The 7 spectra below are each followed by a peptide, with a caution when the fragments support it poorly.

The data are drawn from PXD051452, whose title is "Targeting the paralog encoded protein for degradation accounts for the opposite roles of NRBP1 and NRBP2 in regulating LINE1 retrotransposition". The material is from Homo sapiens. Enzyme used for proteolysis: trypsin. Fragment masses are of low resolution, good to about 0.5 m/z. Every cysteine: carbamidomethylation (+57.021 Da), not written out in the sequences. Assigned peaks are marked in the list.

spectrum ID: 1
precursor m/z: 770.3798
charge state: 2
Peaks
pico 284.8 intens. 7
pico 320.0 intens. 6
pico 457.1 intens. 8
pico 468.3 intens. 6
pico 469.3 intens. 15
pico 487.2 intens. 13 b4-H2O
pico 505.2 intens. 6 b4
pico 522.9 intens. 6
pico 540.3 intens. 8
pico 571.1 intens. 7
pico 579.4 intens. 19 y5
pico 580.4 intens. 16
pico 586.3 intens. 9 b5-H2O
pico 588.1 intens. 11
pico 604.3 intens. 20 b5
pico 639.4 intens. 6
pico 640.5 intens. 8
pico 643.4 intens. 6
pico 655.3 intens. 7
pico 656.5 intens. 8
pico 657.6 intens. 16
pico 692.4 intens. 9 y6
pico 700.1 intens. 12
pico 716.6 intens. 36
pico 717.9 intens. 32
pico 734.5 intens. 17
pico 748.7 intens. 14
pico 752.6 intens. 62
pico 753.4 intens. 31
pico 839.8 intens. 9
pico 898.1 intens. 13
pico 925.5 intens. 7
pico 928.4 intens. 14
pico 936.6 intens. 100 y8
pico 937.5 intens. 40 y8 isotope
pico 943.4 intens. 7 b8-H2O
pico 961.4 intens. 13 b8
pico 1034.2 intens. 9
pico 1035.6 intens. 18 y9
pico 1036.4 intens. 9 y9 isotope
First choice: (+42.01)-EEGM(+15.99)VPFIFVGTR (very weak)

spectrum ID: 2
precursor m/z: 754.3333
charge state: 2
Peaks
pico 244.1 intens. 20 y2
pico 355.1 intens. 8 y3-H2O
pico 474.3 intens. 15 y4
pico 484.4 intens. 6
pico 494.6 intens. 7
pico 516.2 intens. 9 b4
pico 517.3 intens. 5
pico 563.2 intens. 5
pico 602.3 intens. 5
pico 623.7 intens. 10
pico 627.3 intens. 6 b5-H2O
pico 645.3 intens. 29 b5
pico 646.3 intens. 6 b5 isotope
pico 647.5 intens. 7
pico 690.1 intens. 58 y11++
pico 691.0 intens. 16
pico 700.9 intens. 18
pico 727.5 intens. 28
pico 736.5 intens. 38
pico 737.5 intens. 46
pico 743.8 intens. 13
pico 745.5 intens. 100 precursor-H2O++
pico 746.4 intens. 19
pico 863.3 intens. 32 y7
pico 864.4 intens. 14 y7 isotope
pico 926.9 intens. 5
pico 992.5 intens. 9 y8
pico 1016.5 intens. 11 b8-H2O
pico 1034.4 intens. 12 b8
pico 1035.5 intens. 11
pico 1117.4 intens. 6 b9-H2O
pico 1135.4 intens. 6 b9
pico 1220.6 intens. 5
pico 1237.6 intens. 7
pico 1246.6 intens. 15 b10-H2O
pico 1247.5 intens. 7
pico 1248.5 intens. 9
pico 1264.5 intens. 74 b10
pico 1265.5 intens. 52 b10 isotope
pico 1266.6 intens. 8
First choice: ERTEEPM(+31.99)ETEPK (strong)
Chemical formula: C60H98N16O27S; Explained intensity: 64%; Organism: Homo sapiens

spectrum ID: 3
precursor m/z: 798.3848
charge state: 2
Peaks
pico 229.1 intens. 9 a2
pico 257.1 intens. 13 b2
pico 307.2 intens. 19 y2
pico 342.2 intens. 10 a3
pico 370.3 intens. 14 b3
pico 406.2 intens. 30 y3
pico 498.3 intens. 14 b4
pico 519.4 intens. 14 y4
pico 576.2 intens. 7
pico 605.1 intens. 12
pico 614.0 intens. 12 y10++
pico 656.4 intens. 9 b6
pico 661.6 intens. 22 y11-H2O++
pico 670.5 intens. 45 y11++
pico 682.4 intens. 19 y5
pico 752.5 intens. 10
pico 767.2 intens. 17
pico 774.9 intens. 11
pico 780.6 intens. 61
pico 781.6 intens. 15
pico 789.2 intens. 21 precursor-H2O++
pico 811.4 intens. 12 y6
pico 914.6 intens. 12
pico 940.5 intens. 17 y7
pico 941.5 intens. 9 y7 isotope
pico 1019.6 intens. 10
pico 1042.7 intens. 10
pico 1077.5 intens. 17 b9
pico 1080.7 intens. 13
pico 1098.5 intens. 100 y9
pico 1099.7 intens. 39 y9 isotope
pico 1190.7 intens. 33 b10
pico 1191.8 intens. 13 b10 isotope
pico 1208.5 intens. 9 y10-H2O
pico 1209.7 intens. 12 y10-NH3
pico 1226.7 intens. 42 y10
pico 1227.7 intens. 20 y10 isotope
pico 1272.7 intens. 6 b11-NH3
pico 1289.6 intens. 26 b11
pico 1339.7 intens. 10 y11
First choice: (+42.01)-DVLQGTEEYLVCK (strong)
Chemical formula: C69H110N16O25S; Explained intensity: 78%

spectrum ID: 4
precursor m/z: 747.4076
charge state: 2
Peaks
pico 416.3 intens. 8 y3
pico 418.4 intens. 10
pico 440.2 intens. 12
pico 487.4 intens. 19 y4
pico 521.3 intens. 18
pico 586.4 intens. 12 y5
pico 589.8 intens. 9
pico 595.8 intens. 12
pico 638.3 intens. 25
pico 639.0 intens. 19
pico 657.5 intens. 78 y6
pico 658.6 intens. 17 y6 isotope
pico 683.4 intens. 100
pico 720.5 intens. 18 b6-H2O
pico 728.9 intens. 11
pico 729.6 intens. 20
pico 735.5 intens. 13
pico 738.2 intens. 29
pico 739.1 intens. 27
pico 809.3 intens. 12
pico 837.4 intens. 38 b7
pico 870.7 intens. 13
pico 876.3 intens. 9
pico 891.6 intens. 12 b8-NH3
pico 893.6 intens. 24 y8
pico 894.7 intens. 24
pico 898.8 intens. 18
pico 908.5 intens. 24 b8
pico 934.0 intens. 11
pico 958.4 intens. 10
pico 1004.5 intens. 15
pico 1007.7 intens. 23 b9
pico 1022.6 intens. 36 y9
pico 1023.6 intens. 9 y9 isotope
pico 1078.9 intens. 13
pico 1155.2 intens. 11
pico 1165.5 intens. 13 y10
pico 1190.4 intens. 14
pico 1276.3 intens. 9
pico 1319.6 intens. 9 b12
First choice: SLQE(+14.02)EHVAVAQLR (moderate); else SLQEE(+14.02)HVAVAQLR (very weak)
The peaks do not settle the modification site.
Organism: Homo sapiens

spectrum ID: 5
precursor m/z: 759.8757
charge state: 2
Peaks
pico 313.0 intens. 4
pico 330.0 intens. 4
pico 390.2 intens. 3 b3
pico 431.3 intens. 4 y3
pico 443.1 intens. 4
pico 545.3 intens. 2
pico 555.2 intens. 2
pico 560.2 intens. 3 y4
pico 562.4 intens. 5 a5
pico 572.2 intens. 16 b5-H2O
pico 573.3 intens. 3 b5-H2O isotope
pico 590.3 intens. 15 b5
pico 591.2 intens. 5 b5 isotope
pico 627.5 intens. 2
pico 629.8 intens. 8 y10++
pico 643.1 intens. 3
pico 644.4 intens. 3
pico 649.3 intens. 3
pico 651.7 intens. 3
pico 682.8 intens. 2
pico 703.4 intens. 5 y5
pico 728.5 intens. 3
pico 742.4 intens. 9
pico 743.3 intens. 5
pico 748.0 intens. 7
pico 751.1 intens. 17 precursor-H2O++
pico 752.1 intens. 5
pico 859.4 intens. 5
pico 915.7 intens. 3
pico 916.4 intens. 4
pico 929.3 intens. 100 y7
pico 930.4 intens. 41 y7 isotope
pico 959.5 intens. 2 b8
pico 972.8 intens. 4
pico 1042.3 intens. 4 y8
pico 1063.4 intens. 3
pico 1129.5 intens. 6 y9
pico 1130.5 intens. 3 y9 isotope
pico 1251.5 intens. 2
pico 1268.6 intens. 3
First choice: FLESLPEE(+14.02)EQQR (moderate); else FLESLPE(+14.02)EEQQR (very weak)
The peaks do not settle the modification site.
Organism: Homo sapiens

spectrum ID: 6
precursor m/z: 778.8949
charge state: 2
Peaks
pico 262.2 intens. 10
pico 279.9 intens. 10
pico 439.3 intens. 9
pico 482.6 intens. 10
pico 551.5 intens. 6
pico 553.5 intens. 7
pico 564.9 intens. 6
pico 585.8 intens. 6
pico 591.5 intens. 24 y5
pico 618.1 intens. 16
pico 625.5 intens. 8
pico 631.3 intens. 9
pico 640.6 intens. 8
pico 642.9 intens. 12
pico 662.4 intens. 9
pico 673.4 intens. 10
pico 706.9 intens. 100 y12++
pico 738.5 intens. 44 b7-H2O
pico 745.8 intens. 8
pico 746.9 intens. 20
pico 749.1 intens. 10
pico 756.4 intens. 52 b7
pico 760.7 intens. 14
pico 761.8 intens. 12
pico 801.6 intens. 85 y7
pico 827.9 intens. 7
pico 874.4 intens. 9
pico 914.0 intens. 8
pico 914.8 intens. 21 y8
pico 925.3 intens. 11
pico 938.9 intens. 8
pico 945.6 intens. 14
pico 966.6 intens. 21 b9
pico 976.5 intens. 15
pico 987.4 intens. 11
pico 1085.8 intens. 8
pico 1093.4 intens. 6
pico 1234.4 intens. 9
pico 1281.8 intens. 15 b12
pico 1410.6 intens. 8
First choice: GSPEEE(+14.02)LPLPAFEK (very weak); else GSPE(+14.02)EELPLPAFEK (very weak); else GSPEE(+14.02)ELPLPAFEK (very weak)
The peaks do not settle the modification site.

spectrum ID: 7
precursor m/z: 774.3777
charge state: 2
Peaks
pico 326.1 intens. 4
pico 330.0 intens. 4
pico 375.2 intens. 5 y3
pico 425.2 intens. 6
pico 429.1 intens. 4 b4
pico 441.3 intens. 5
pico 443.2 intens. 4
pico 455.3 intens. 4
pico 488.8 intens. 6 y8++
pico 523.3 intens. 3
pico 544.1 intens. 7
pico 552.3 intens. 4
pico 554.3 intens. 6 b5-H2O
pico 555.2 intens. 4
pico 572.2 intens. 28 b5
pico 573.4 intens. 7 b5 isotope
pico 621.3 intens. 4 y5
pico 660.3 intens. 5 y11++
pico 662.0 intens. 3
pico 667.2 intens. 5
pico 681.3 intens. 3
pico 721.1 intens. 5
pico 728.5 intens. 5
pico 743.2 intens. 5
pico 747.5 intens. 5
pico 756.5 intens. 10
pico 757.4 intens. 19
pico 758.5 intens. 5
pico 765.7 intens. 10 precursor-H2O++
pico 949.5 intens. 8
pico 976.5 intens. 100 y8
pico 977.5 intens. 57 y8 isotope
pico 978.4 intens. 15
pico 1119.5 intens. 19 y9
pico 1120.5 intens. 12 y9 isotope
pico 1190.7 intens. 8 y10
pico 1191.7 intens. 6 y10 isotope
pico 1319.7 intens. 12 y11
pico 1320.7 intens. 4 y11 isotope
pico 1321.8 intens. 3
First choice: VEEAE(+14.02)PEEFVVEK (strong)
Chemical formula: C69H106N14O26; Explained intensity: 69%; Organism: Homo sapiens